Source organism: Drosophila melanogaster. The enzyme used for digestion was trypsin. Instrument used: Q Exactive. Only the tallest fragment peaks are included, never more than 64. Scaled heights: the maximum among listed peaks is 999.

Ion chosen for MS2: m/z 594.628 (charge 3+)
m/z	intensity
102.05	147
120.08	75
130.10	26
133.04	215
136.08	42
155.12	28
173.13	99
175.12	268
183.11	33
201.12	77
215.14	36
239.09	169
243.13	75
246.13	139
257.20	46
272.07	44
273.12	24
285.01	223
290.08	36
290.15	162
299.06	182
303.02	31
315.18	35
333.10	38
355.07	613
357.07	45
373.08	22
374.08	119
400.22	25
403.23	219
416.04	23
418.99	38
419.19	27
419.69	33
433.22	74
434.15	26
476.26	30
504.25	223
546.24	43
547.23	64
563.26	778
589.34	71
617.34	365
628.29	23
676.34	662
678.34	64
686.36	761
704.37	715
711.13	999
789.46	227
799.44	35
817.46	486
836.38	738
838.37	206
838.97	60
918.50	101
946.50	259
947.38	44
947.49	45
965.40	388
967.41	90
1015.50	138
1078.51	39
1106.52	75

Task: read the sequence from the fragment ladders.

Precursor at m/z 594.628 and 3+, hence neutral mass 1780.862 Da.

y ions in order from the C-terminus, measured from water plus a proton (19.018):
y1 175.12: +156.10 = R
y2 290.15: +115.03 = D
y3 403.23: +113.08 = L/I
y4 563.26: +160.03 = C(+57.02)
y5 676.34: +113.08 = L/I
y6 836.38: +160.04 = C(+57.02)
y8 1078.51: +242.13 = a gap that fits E + L/I, or K + N (order open)
From the last y ion to the whole peptide (MH+): 703.36 = an open gap

Start at 1.007 (a proton) and follow the b series from the N-terminus:
b? 433.22: +432.21 = an open gap
b? 504.25: +71.03 = A
b? 617.34: +113.09 = L/I
b? 704.37: +87.03 = S
b? 817.46: +113.09 = L/I
b? 946.50: +129.04 = E
b? 1106.52: +160.02 = C(+57.02)

Result: [432.21]ALSLEC(cam)LC(cam)LDR, incomplete where a mass is shown. Read L as L or I.

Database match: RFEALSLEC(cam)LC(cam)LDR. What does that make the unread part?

Gap 432.21 -> RFE (432.212)
Its calculated mass is 1780.860 Da, and the precursor gives 1780.862.

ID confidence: 99%
Fragment ions: [(102.05, "E immonium"), (120.08, "F immonium"), (133.04, "C(cam) immonium"), (173.13, "internal-LS-CO"), (175.12, "y1"), (183.11, "internal-LS-H2O"), (201.12, "internal-LS"), (215.14, "internal-LE-CO"), (243.13, "internal-LE"), (272.07, "internal-EC(cam)-H2O"), (273.12, "y2-NH3"), (290.08, "internal-EC(cam)"), (290.15, "y2"), (400.22, "b7-H2O^2"), (403.23, "y3"), (433.22, "b3"), (434.15, "internal-C(cam)LC(cam)"), (476.26, "a4"), (504.25, "b4"), (546.24, "y4-NH3"), (547.23, "internal-C(cam)LC(cam)L"), (563.26, "y4"), (589.34, "a5"), (617.34, "b5"), (676.34, "y5"), (686.36, "b6-H2O"), (704.37, "b6"), (789.46, "a7"), (799.44, "b7-H2O"), (817.46, "b7"), (836.38, "y6"), (918.50, "a8"), (946.50, "b8"), (1078.51, "y8"), (1106.52, "b9")]